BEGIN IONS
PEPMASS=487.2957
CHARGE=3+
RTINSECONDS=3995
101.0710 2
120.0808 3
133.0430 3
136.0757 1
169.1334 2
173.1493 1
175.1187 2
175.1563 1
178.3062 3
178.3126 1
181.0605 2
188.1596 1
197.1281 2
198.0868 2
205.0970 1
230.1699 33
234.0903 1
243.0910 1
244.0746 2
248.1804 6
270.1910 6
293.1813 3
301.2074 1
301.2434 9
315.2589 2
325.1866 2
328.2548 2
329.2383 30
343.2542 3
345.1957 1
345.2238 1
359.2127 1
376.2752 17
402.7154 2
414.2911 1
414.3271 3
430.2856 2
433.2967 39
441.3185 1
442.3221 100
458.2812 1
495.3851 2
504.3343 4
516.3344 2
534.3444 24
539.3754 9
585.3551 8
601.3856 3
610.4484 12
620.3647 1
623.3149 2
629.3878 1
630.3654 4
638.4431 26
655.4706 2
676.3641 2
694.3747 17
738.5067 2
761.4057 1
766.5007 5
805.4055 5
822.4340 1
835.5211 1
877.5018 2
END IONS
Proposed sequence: [+229.1629]-VLPVQC[+57.0215]TGK[+229.1629]
Est. probability: 0.99
Mods: a TMT 6/10/11-plex tag on the N-terminus, carbamidomethylation on C6 and a TMT 6/10/11-plex tag on K9 | Chemical formula: C59[13C]8H116N14[15N]2O17S | Calculated mass: 1458.8634 Da | Share of listed intensity explained: 80% | Backbone bonds with an ion: 8 of 8 | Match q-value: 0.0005 | From protein: Sodium/potassium-transporting ATPase subunit beta-1 (Atp1b1, P14094) | Residues the ladder does not order: none
Fragment assignments: y(1) 376.2752, y(2) 433.2967, y(3) 534.3444, y(4) 694.3747, y(5) 822.4340, b(1) 329.2383, b(2) 442.3221, b(3) 539.3754, b(4) 638.4431, b(5) 766.5007, y(3)-H2O 516.3344, y(4)-H2O 676.3641, y(5)-NH3 805.4055, y(5)-H2O²⁺ 402.7154, a(1) 301.2434, a(2) 414.3271, a(4) 610.4484, a(5) 738.5067, PV-CO internal 169.1334, PV internal 197.1281, PVQ internal 325.1866, imm Q 101.0710, imm C(cam) 133.0430, cleaved tag 230.1699

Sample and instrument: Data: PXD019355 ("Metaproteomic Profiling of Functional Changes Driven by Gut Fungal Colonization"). The sample is from Mus musculus. Jejunal tissue lysed by bead-beating, trypsin digested, TMT 6-plex labelled, C18 nanoLC 120 min gradient, Orbitrap Fusion Lumos with MS2 and MS3 (SPS) acquisition. Sample conditions: material: jejunal tissue. The proteins had been digested by trypsin. Note that the data were acquired on Orbitrap Fusion Lumos with HCD fragmentation.